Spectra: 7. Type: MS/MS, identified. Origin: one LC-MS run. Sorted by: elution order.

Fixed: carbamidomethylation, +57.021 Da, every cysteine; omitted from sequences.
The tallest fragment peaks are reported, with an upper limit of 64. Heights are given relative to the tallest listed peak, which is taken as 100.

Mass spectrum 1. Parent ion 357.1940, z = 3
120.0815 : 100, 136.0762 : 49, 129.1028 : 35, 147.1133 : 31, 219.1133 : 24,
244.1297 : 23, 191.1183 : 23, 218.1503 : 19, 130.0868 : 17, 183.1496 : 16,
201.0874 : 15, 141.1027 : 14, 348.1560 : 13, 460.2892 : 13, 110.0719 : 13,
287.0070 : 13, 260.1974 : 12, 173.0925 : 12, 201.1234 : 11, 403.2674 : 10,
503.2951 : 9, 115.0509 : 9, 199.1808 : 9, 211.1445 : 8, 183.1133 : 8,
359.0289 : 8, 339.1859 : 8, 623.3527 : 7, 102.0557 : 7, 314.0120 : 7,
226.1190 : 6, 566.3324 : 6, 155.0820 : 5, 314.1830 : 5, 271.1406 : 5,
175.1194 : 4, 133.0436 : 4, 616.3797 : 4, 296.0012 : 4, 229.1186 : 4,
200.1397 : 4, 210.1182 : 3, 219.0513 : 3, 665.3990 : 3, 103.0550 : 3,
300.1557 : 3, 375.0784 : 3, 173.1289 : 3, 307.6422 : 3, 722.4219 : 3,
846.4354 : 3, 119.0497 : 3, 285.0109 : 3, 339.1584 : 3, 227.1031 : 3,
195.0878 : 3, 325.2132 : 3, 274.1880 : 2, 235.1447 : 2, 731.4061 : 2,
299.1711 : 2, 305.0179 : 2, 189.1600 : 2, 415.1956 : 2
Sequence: FAEVYK(gg)AK
Est. probability: 99%
PTMs: a diglycine remnant of ubiquitin on K6 | Elemental formula: C50H76N12O14 | Precursor mass error: -0.2 ppm | Taxon: Homo sapiens | Order not shown by the fragments: F1-A2
Matched peaks:
120.0815 : 100 "Imm-F", 136.0762 : 49 "Imm-Y", 129.1028 : 35 "y1-H2O", 147.1133 : 31 "y1", 219.1133 : 24 "b2",
244.1297 : 23 "n/a", 191.1183 : 23 "a2", 218.1503 : 19 "y2", 130.0868 : 17 "y1-NH3", 183.1496 : 16 "n/a",
201.0874 : 15 "int(AE)", 141.1027 : 14 "n/a", 348.1560 : 13 "b3", 460.2892 : 13 "y3", 110.0719 : 13 "n/a",
287.0070 : 13 "n/a", 260.1974 : 12 "n/a", 173.0925 : 12 "int(AE-CO)", 201.1234 : 11 "y2-NH3", 403.2674 : 10 "n/a",
503.2951 : 9 "n/a", 115.0509 : 9 "n/a", 199.1808 : 9 "n/a", 211.1445 : 8 "n/a", 183.1133 : 8 "n/a",
359.0289 : 8 "n/a", 339.1859 : 8 "n/a", 623.3527 : 7 "y4", 102.0557 : 7 "Imm-E", 314.0120 : 7 "n/a",
226.1190 : 6 "n/a", 566.3324 : 6 "n/a", 155.0820 : 5 "n/a", 314.1830 : 5 "int(K(gg)A)", 271.1406 : 5 "n/a",
175.1194 : 4 "n/a", 133.0436 : 4 "n/a", 616.3797 : 4 "n/a", 296.0012 : 4 "n/a", 229.1186 : 4 "int(EV)",
200.1397 : 4 "y2-H2O", 210.1182 : 3 "n/a", 219.0513 : 3 "n/a", 665.3990 : 3 "n/a", 103.0550 : 3 "n/a",
300.1557 : 3 "int(AEV)", 375.0784 : 3 "n/a", 173.1289 : 3 "n/a", 307.6422 : 3 "n/a", 722.4219 : 3 "y5",
846.4354 : 3 "n/a", 119.0497 : 3 "n/a", 285.0109 : 3 "n/a", 339.1584 : 3 "n/a", 227.1031 : 3 "n/a",
195.0878 : 3 "n/a", 325.2132 : 3 "n/a", 274.1880 : 2 "n/a", 235.1447 : 2 "n/a", 731.4061 : 2 "n/a",
299.1711 : 2 "n/a", 305.0179 : 2 "n/a", 189.1600 : 2 "n/a", 415.1956 : 2 "n/a"

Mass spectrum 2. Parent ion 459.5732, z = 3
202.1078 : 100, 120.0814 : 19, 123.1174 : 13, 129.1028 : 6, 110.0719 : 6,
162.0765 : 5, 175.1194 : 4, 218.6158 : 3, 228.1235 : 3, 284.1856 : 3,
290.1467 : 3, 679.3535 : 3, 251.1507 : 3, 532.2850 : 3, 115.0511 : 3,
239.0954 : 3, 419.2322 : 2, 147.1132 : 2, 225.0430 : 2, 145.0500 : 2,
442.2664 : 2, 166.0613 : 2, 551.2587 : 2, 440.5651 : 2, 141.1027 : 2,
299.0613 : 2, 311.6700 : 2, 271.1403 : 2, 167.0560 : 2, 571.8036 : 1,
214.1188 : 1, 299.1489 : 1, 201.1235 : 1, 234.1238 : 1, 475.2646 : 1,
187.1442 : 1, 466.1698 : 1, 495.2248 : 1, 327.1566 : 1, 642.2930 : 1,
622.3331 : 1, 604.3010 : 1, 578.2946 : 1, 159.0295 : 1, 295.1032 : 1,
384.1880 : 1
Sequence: LK(gg)ELHFSNM(ox)K
Est. probability: 90%
PTMs: a diglycine remnant of ubiquitin on K2 and oxidation on M9 | Elemental formula: C60H97N17O18S | Precursor mass error: +4.3 ppm | Taxon: Homo sapiens | Order not shown by the fragments: L1-H5, S7-M9
Matched peaks:
202.1078 : 100 "n/a", 120.0814 : 19 "Imm-F", 123.1174 : 13 "n/a", 129.1028 : 6 "y1-H2O", 110.0719 : 6 "Imm-H",
162.0765 : 5 "n/a", 175.1194 : 4 "n/a", 218.6158 : 3 "n/a", 228.1235 : 3 "n/a", 284.1856 : 3 "n/a",
290.1467 : 3 "n/a", 679.3535 : 3 "n/a", 251.1507 : 3 "n/a", 532.2850 : 3 "n/a", 115.0511 : 3 "n/a",
239.0954 : 3 "n/a", 419.2322 : 2 "n/a", 147.1132 : 2 "y1", 225.0430 : 2 "n/a", 145.0500 : 2 "n/a",
442.2664 : 2 "n/a", 166.0613 : 2 "n/a", 551.2587 : 2 "n/a", 440.5651 : 2 "n/a", 141.1027 : 2 "n/a",
299.0613 : 2 "n/a", 311.6700 : 2 "n/a", 271.1403 : 2 "n/a", 167.0560 : 2 "n/a", 571.8036 : 1 "n/a",
214.1188 : 1 "n/a", 299.1489 : 1 "n/a", 201.1235 : 1 "n/a", 234.1238 : 1 "n/a", 475.2646 : 1 "n/a",
187.1442 : 1 "n/a", 466.1698 : 1 "n/a", 495.2248 : 1 "y4", 327.1566 : 1 "n/a", 642.2930 : 1 "y5",
622.3331 : 1 "n/a", 604.3010 : 1 "n/a", 578.2946 : 1 "y5-CH4SO", 159.0295 : 1 "n/a", 295.1032 : 1 "n/a",
384.1880 : 1 "n/a"

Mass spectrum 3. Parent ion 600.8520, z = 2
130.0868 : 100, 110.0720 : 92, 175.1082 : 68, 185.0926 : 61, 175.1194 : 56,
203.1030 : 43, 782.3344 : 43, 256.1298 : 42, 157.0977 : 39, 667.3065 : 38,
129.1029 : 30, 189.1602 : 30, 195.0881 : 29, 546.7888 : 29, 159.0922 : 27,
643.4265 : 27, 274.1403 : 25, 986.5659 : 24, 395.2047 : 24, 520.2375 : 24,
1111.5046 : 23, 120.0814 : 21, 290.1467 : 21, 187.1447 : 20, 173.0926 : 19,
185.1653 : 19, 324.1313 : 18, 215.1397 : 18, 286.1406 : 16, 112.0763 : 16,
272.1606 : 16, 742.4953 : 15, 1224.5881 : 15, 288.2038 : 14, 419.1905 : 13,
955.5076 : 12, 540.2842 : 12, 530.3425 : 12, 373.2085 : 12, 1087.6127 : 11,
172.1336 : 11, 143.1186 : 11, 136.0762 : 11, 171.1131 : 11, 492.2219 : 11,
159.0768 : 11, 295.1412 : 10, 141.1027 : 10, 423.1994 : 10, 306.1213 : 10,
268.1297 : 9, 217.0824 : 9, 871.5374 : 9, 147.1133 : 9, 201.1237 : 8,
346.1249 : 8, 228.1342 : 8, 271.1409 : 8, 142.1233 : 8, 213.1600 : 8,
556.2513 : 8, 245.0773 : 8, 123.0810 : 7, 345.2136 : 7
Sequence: ITDEVLK(gg)LR
Est. probability: 90%
PTMs: a diglycine remnant of ubiquitin on K7 | Elemental formula: C52H93N15O17 | Precursor mass error: +1.7 ppm | Taxon: Homo sapiens | Order not shown by the fragments: none
Matched peaks:
130.0868 : 100 "n/a", 110.0720 : 92 "n/a", 175.1082 : 68 "n/a", 185.0926 : 61 "n/a", 175.1194 : 56 "y1",
203.1030 : 43 "n/a", 782.3344 : 43 "n/a", 256.1298 : 42 "n/a", 157.0977 : 39 "n/a", 667.3065 : 38 "n/a",
129.1029 : 30 "n/a", 189.1602 : 30 "n/a", 195.0881 : 29 "n/a", 546.7888 : 29 "n/a", 159.0922 : 27 "n/a",
643.4265 : 27 "y4", 274.1403 : 25 "n/a", 986.5659 : 24 "y7", 395.2047 : 24 "n/a", 520.2375 : 24 "n/a",
1111.5046 : 23 "n/a", 120.0814 : 21 "n/a", 290.1467 : 21 "n/a", 187.1447 : 20 "a2", 173.0926 : 19 "n/a",
185.1653 : 19 "n/a", 324.1313 : 18 "n/a", 215.1397 : 18 "b2", 286.1406 : 16 "n/a", 112.0763 : 16 "n/a",
272.1606 : 16 "n/a", 742.4953 : 15 "y5", 1224.5881 : 15 "n/a", 288.2038 : 14 "y2", 419.1905 : 13 "n/a",
955.5076 : 12 "n/a", 540.2842 : 12 "n/a", 530.3425 : 12 "y3", 373.2085 : 12 "n/a", 1087.6127 : 11 "y8",
172.1336 : 11 "n/a", 143.1186 : 11 "n/a", 136.0762 : 11 "n/a", 171.1131 : 11 "n/a", 492.2219 : 11 "n/a",
159.0768 : 11 "n/a", 295.1412 : 10 "n/a", 141.1027 : 10 "n/a", 423.1994 : 10 "n/a", 306.1213 : 10 "n/a",
268.1297 : 9 "n/a", 217.0824 : 9 "n/a", 871.5374 : 9 "y6", 147.1133 : 9 "n/a", 201.1237 : 8 "n/a",
346.1249 : 8 "n/a", 228.1342 : 8 "n/a", 271.1409 : 8 "n/a", 142.1233 : 8 "n/a", 213.1600 : 8 "n/a",
556.2513 : 8 "n/a", 245.0773 : 8 "n/a", 123.0810 : 7 "n/a", 345.2136 : 7 "n/a"

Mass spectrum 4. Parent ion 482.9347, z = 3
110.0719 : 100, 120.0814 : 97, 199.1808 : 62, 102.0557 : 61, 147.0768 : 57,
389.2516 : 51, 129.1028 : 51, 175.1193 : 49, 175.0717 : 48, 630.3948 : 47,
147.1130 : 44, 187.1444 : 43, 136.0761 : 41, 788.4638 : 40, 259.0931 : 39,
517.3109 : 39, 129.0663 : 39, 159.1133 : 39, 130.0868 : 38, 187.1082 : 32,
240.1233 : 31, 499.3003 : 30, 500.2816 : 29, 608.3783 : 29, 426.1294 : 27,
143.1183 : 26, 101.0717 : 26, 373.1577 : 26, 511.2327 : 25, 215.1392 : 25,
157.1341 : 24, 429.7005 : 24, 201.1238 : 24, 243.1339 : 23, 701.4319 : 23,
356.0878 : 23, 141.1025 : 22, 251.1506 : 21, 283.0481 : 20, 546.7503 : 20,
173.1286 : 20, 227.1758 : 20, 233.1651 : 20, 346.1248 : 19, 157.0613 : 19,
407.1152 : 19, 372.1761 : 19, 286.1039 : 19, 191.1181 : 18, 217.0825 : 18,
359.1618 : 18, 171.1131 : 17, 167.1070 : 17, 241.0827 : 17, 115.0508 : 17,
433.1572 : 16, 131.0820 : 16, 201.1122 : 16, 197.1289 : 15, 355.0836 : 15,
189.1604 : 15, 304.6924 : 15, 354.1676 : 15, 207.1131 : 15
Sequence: SSEELLSALQK(gg)K
Est. probability: 99%
PTMs: a diglycine remnant of ubiquitin on K11 | Elemental formula: C61H107N17O23 | Precursor mass error: +6.7 ppm | Taxon: Homo sapiens | Order not shown by the fragments: none
Matched peaks:
110.0719 : 100 "n/a", 120.0814 : 97 "n/a", 199.1808 : 62 "n/a", 102.0557 : 61 "Imm-E", 147.0768 : 57 "a2",
389.2516 : 51 "y2", 129.1028 : 51 "y1-H2O", 175.1193 : 49 "n/a", 175.0717 : 48 "b2", 630.3948 : 47 "y4",
147.1130 : 44 "y1", 187.1444 : 43 "n/a", 136.0761 : 41 "n/a", 788.4638 : 40 "y6", 259.0931 : 39 "n/a",
517.3109 : 39 "y3", 129.0663 : 39 "n/a", 159.1133 : 39 "n/a", 130.0868 : 38 "y1-NH3", 187.1082 : 32 "n/a",
240.1233 : 31 "n/a", 499.3003 : 30 "y3-H2O", 500.2816 : 29 "y3-NH3", 608.3783 : 29 "n/a", 426.1294 : 27 "n/a",
143.1183 : 26 "n/a", 101.0717 : 26 "Imm-Q", 373.1577 : 26 "n/a", 511.2327 : 25 "n/a", 215.1392 : 25 "n/a",
157.1341 : 24 "n/a", 429.7005 : 24 "n/a", 201.1238 : 24 "n/a", 243.1339 : 23 "n/a", 701.4319 : 23 "y5",
356.0878 : 23 "n/a", 141.1025 : 22 "n/a", 251.1506 : 21 "n/a", 283.0481 : 20 "n/a", 546.7503 : 20 "n/a",
173.1286 : 20 "n/a", 227.1758 : 20 "n/a", 233.1651 : 20 "n/a", 346.1248 : 19 "int(SEE)", 157.0613 : 19 "b2-H2O",
407.1152 : 19 "n/a", 372.1761 : 19 "int(EEL)", 286.1039 : 19 "b3-H2O", 191.1181 : 18 "n/a", 217.0825 : 18 "n/a",
359.1618 : 18 "n/a", 171.1131 : 17 "n/a", 167.1070 : 17 "n/a", 241.0827 : 17 "n/a", 115.0508 : 17 "n/a",
433.1572 : 16 "b4", 131.0820 : 16 "n/a", 201.1122 : 16 "n/a", 197.1289 : 15 "n/a", 355.0836 : 15 "n/a",
189.1604 : 15 "n/a", 304.6924 : 15 "n/a", 354.1676 : 15 "int(EEL-H2O)", 207.1131 : 15 "n/a"

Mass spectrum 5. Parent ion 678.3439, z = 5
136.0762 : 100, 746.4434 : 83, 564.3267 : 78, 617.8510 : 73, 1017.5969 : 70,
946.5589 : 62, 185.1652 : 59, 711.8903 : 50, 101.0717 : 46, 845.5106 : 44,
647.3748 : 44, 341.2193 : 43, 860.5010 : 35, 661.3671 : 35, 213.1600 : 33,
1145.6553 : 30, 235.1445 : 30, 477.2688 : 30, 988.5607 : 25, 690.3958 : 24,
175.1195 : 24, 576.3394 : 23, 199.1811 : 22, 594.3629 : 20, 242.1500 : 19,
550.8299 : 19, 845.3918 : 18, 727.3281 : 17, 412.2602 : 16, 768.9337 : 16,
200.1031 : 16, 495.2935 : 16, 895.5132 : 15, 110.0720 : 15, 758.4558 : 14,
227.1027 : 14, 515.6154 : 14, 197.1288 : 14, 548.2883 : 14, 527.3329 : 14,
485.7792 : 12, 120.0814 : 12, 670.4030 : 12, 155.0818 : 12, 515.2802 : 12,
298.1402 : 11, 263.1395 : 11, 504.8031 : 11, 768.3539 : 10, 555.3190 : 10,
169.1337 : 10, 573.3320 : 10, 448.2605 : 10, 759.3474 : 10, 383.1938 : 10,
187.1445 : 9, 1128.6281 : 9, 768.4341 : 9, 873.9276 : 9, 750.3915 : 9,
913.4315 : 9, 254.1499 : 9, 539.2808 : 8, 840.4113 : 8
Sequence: VPAEGSEGLPESHSGTPGYLTSPELHK(gg)ELVR
Est. probability: 90%
PTMs: a diglycine remnant of ubiquitin on K27 | Elemental formula: C147H231N41O51 | Precursor mass error: +2.6 ppm | Taxon: Homo sapiens | Order not shown by the fragments: V1-P2, A3-G8, P10-T16, P17-G18, P23-E24, K27-V30
Matched peaks:
136.0762 : 100 "Imm-Y", 746.4434 : 83 "n/a", 564.3267 : 78 "n/a", 617.8510 : 73 "y9 2+", 1017.5969 : 70 "n/a",
946.5589 : 62 "n/a", 185.1652 : 59 "n/a", 711.8903 : 50 "y11 2+", 101.0717 : 46 "n/a", 845.5106 : 44 "n/a",
647.3748 : 44 "n/a", 341.2193 : 43 "n/a", 860.5010 : 35 "n/a", 661.3671 : 35 "y10 2+", 213.1600 : 33 "n/a",
1145.6553 : 30 "n/a", 235.1445 : 30 "n/a", 477.2688 : 30 "n/a", 988.5607 : 25 "n/a", 690.3958 : 24 "n/a",
175.1195 : 24 "y1", 576.3394 : 23 "n/a", 199.1811 : 22 "n/a", 594.3629 : 20 "n/a", 242.1500 : 19 "n/a",
550.8299 : 19 "n/a", 845.3918 : 18 "b18 2+", 727.3281 : 17 "b8", 412.2602 : 16 "n/a", 768.9337 : 16 "y12 2+ iso1",
200.1031 : 16 "n/a", 495.2935 : 16 "n/a", 895.5132 : 15 "y6", 110.0720 : 15 "Imm-H", 758.4558 : 14 "y5",
227.1027 : 14 "n/a", 515.6154 : 14 "n/a", 197.1288 : 14 "b2", 548.2883 : 14 "n/a", 527.3329 : 14 "n/a",
485.7792 : 12 "n/a", 120.0814 : 12 "n/a", 670.4030 : 12 "n/a", 155.0818 : 12 "n/a", 515.2802 : 12 "n/a",
298.1402 : 11 "int(PAE)", 263.1395 : 11 "n/a", 504.8031 : 11 "y7 2+", 768.3539 : 10 "b16 2+", 555.3190 : 10 "n/a",
169.1337 : 10 "a2", 573.3320 : 10 "n/a", 448.2605 : 10 "y6 2+", 759.3474 : 10 "b16-H2O 2+", 383.1938 : 10 "n/a",
187.1445 : 9 "n/a", 1128.6281 : 9 "n/a", 768.4341 : 9 "y12 2+", 873.9276 : 9 "n/a", 750.3915 : 9 "n/a",
913.4315 : 9 "n/a", 254.1499 : 9 "n/a", 539.2808 : 8 "n/a", 840.4113 : 8 "b9"

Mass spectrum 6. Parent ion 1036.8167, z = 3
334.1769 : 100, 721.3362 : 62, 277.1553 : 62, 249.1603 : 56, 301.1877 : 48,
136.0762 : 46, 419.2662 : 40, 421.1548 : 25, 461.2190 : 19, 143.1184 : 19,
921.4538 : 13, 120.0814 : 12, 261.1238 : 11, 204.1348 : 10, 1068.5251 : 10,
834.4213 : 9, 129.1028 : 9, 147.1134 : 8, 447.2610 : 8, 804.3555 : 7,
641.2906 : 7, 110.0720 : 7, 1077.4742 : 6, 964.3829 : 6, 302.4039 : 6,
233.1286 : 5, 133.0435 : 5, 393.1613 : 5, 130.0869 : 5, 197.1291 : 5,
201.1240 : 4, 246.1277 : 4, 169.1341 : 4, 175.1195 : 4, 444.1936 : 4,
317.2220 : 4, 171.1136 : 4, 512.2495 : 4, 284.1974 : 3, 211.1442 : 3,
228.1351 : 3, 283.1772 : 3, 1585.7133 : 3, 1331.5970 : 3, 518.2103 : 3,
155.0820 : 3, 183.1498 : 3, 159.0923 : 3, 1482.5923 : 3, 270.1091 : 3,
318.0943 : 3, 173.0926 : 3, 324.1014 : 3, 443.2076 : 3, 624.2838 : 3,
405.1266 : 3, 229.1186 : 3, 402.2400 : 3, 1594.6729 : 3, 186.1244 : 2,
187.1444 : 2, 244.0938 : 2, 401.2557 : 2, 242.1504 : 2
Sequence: YLGIPGDK(gg)EYCISSDDLFSLPYCPGK
Est. probability: 99%
PTMs: a diglycine remnant of ubiquitin on K8 | Elemental formula: C139H206N32O45S2 | Precursor mass error: +0.9 ppm | Taxon: Homo sapiens | Order not shown by the fragments: Y1-L2, P5-I12, S13-L17
Matched peaks:
334.1769 : 100 "b3", 721.3362 : 62 "y6", 277.1553 : 62 "b2", 249.1603 : 56 "a2", 301.1877 : 48 "y3",
136.0762 : 46 "Imm-Y", 419.2662 : 40 "a4", 421.1548 : 25 "int(PYC)", 461.2190 : 19 "y4", 143.1184 : 19 "int(LG-CO)",
921.4538 : 13 "y8", 120.0814 : 12 "Imm-F", 261.1238 : 11 "int(PY)", 204.1348 : 10 "y2", 1068.5251 : 10 "y9",
834.4213 : 9 "y7", 129.1028 : 9 "y1-H2O", 147.1134 : 8 "y1", 447.2610 : 8 "b4", 804.3555 : 7 "int(PGDK(gg)EY)",
641.2906 : 7 "int(PGDK(gg)E)", 110.0720 : 7 "n/a", 1077.4742 : 6 "n/a", 964.3829 : 6 "n/a", 302.4039 : 6 "n/a",
233.1286 : 5 "int(PY-CO)", 133.0435 : 5 "Imm-C(cam)", 393.1613 : 5 "n/a", 130.0869 : 5 "y1-NH3", 197.1291 : 5 "n/a",
201.1240 : 4 "int(IS)", 246.1277 : 4 "n/a", 169.1341 : 4 "n/a", 175.1195 : 4 "n/a", 444.1936 : 4 "y4-NH3",
317.2220 : 4 "n/a", 171.1136 : 4 "int(LG)", 512.2495 : 4 "int(PGDK(gg))", 284.1974 : 3 "int(LGI)", 211.1442 : 3 "int(IP)",
228.1351 : 3 "n/a", 283.1772 : 3 "y3-H2O", 1585.7133 : 3 "y14", 1331.5970 : 3 "y22 2+", 518.2103 : 3 "int(PYCP)",
155.0820 : 3 "int(PG)", 183.1498 : 3 "int(IP-CO)", 159.0923 : 3 "n/a", 1482.5923 : 3 "n/a", 270.1091 : 3 "int(PGD)",
318.0943 : 3 "int(SDD)", 173.0926 : 3 "n/a", 324.1014 : 3 "int(YC)", 443.2076 : 3 "y4-H2O", 624.2838 : 3 "y5",
405.1266 : 3 "int(SSDD)", 229.1186 : 3 "int(DL)", 402.2400 : 3 "n/a", 1594.6729 : 3 "n/a", 186.1244 : 2 "y2-H2O",
187.1444 : 2 "n/a", 244.0938 : 2 "n/a", 401.2557 : 2 "n/a", 242.1504 : 2 "n/a"

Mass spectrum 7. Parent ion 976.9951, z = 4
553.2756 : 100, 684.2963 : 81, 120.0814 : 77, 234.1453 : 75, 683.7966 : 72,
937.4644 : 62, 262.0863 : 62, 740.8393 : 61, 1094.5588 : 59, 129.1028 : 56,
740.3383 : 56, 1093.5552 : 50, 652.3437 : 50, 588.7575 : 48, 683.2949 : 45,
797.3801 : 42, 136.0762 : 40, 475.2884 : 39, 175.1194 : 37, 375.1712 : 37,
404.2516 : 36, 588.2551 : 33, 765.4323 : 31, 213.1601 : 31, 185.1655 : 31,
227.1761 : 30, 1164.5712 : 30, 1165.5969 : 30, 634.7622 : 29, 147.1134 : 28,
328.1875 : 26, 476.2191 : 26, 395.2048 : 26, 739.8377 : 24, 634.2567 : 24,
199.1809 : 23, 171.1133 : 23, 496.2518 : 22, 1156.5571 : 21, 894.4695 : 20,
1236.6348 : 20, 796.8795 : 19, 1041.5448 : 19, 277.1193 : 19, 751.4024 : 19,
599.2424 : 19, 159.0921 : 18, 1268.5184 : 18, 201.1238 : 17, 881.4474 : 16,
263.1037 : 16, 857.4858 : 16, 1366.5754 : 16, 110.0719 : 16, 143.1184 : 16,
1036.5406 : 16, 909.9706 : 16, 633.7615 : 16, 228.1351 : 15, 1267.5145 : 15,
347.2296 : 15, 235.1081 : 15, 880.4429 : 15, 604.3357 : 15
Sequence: FDLSEGPSKPTTLAVQFLSEGSTLSGVDFELVGTGYR
Est. probability: 90%
PTMs: none | Elemental formula: C175H270N42O59 | Precursor mass error: +2.4 ppm | Taxon: Homo sapiens | Order not shown by the fragments: F1-D2, L3-F17, L18-V27, G35-Y36
Matched peaks:
553.2756 : 100 "y5", 684.2963 : 81 "n/a", 120.0814 : 77 "Imm-F", 234.1453 : 75 "n/a", 683.7966 : 72 "n/a",
937.4644 : 62 "n/a", 262.0863 : 62 "n/a", 740.8393 : 61 "n/a", 1094.5588 : 59 "n/a", 129.1028 : 56 "n/a",
740.3383 : 56 "n/a", 1093.5552 : 50 "n/a", 652.3437 : 50 "y6", 588.7575 : 48 "n/a", 683.2949 : 45 "n/a",
797.3801 : 42 "n/a", 136.0762 : 40 "Imm-Y", 475.2884 : 39 "n/a", 175.1194 : 37 "y1", 375.1712 : 37 "n/a",
404.2516 : 36 "n/a", 588.2551 : 33 "n/a", 765.4323 : 31 "y7", 213.1601 : 31 "n/a", 185.1655 : 31 "n/a",
227.1761 : 30 "n/a", 1164.5712 : 30 "n/a", 1165.5969 : 30 "n/a", 634.7622 : 29 "n/a", 147.1134 : 28 "n/a",
328.1875 : 26 "n/a", 476.2191 : 26 "n/a", 395.2048 : 26 "y3", 739.8377 : 24 "n/a", 634.2567 : 24 "n/a",
199.1809 : 23 "n/a", 171.1133 : 23 "n/a", 496.2518 : 22 "y4", 1156.5571 : 21 "y10", 894.4695 : 20 "y8",
1236.6348 : 20 "n/a", 796.8795 : 19 "n/a", 1041.5448 : 19 "y9", 277.1193 : 19 "n/a", 751.4024 : 19 "n/a",
599.2424 : 19 "n/a", 159.0921 : 18 "n/a", 1268.5184 : 18 "n/a", 201.1238 : 17 "n/a", 881.4474 : 16 "n/a",
263.1037 : 16 "b2", 857.4858 : 16 "n/a", 1366.5754 : 16 "n/a", 110.0719 : 16 "n/a", 143.1184 : 16 "n/a",
1036.5406 : 16 "n/a", 909.9706 : 16 "b17 2+", 633.7615 : 16 "n/a", 228.1351 : 15 "n/a", 1267.5145 : 15 "n/a",
347.2296 : 15 "n/a", 235.1081 : 15 "a2", 880.4429 : 15 "n/a", 604.3357 : 15 "n/a"

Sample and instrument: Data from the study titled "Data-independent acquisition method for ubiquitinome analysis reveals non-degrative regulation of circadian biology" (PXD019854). Sample organism: Homo sapiens. Sample details: strain: U2OS; material: cells; treatment: MG132 (proteasome inhibitor); dose: 10 µM; time: 4 h; medium: DMEM with 10% fetal bovine serum; extract: diGly (K-ε-GG) antibody enrichment; fraction: pool P1. The protease here was trypsin. Spectra were recorded on Q Exactive using HCD fragmentation.